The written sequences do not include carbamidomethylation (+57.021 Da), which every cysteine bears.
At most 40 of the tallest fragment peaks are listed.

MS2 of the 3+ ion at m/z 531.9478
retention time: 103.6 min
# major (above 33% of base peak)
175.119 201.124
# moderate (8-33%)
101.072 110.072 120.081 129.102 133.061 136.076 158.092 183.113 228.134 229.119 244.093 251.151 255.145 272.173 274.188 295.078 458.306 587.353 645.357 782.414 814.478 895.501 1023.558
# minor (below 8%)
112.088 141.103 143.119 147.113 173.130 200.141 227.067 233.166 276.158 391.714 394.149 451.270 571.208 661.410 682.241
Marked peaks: 175.119 [y1]; 274.188 [y2]; 645.357 [y5]; 782.414 [y6]; 391.714 [y6^2]; 895.501 [y7]; 1023.558 [y8]; 229.119 [b2]; 158.092 [y1-17]; 201.124 [a2]; 200.141 [internal-QV-28]; 228.134 [internal-QV]; 244.093 [internal-DQ]; 251.151 [internal-LH]; 101.072 [immonium Q]; 110.072 [immonium H]; 112.088 [immonium R-17]
Rank 1: DLDQVQLHLEEVR [99%]
Monoisotopic mass: 1592.8158 Da | Error: +3.6 ppm | Intensity explained: 58% | Cleavages seen: 7 of 12 | Protein's organism: Homo sapiens | Observed mass: 1592.822 Da

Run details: Source species: Homo sapiens. Recorded for this sample: strain: HUVEC (primary human umbilical vein endothelial cells); material: endothelial cells; extract: cytoplasmic protein fraction; treatment: untreated control; method: Q Exactive, data-dependent acquisition, label-free. Protein cleavage by trypsin. Tandem mass spectra were obtained by HCD.